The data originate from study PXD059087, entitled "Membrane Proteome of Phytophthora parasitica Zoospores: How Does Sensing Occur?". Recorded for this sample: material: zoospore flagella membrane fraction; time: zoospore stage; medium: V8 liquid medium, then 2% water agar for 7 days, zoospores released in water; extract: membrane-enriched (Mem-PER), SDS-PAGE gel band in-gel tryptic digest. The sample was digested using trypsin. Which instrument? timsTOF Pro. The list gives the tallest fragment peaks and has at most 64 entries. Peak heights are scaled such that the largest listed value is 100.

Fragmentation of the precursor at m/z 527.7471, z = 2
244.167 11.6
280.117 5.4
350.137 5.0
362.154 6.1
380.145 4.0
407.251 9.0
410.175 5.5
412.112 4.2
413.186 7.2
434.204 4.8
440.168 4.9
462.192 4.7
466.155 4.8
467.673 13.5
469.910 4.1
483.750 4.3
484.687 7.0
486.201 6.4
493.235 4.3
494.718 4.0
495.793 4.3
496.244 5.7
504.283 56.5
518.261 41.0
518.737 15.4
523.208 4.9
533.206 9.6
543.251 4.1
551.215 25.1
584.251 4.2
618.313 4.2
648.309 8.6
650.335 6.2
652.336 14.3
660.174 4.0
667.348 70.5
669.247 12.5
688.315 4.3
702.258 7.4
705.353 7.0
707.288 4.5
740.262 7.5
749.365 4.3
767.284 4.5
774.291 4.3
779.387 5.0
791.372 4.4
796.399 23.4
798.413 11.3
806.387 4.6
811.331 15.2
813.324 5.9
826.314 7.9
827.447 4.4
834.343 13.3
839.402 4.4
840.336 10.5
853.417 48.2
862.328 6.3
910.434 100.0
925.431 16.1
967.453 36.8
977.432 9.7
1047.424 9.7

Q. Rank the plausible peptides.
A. SGGGEYPYPK (confident, 99%)

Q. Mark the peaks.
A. 244.167 y2, 350.137 internal-GEY, 504.283 y4, 518.737 parent-H2O^2, 533.206 b6-H2O, 551.215 b6, 650.335 y5-NH3, 667.348 y5, 796.399 y6, 811.331 b8, 853.417 y7, 910.434 y8, 967.453 y9

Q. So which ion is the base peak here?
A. The peak at m/z 910.434 belongs to y8, i.e. the last 8 residues (GGEYPYPK), charge 1+.

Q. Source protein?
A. Uncharacterized protein (L914_18073, W2I2W2), residues 2 to 11.

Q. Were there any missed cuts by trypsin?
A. No missed sites.

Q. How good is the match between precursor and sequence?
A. Error +2.8 ppm vs. calculated m/z 527.7456.